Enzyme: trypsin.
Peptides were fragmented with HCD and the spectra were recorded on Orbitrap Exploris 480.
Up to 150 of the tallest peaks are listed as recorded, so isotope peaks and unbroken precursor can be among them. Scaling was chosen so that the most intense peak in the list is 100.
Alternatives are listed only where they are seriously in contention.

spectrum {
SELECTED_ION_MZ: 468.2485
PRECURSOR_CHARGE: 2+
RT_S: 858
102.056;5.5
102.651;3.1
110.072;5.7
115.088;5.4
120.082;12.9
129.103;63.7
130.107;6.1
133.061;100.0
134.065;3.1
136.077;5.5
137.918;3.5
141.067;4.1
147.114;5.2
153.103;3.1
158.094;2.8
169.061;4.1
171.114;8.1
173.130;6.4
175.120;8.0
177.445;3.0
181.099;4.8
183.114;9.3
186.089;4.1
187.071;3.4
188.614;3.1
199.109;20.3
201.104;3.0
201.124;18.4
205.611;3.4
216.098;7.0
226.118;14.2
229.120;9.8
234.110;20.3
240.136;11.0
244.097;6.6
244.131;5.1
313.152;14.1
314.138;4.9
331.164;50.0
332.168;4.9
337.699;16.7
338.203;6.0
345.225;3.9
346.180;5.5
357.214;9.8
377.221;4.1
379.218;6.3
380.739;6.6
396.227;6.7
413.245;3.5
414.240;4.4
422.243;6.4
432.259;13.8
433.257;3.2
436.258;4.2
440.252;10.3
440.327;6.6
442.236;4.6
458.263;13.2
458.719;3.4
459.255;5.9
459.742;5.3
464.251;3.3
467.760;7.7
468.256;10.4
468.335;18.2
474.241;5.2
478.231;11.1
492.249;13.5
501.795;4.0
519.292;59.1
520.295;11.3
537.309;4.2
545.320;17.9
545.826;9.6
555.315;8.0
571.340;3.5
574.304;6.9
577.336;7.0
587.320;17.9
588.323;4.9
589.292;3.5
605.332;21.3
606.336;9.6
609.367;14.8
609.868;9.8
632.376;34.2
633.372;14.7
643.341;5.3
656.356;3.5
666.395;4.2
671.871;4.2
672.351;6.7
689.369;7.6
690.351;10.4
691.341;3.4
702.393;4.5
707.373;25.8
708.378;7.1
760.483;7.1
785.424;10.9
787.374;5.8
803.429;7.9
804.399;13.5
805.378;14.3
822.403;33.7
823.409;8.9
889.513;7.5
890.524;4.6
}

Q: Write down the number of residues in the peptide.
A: Peptide length = 8 residues.

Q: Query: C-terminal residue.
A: Asparagine [N].

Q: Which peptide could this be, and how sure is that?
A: LDKTFPTN (very strong, 99%)

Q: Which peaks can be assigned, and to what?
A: 120.082 immonium F, 133.061 y1, 134.065 y1 isotope, 171.114 int PT-CO, 181.099 int PT-H2O, 199.109 int PT, 201.124 a2, 216.098 y2-H2O, 229.120 b2, 234.110 y2, 244.131 int DK, 313.152 y3-H2O, 314.138 y3-NH3, 331.164 y3, 332.168 y3 isotope, 346.180 int TFP, 357.214 b3, 377.221 int KTF, 440.252 b4-H2O, 458.263 b4, 478.231 y4, 492.249 int DKTF, 577.336 a5, 587.320 b5-H2O, 588.323 b5-H2O isotope, 605.332 b5, 606.336 b5 isotope, 689.369 y6-H2O, 690.351 y6-NH3, 702.393 b6, 707.373 y6, 708.378 y6 isotope, 785.424 b7-H2O, 803.429 b7, 804.399 y7-H2O, 805.378 y7-NH3, 822.403 y7, 823.409 y7 isotope

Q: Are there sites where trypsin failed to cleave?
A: The number of missed sites is 1: after K3.

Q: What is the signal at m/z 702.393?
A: m/z 702.393 is identified as b6, representing the first 6 residues (LDKTFP), charge 1+.

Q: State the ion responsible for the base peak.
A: The peak at m/z 133.061 is y1: the last residue (N), charge 1+.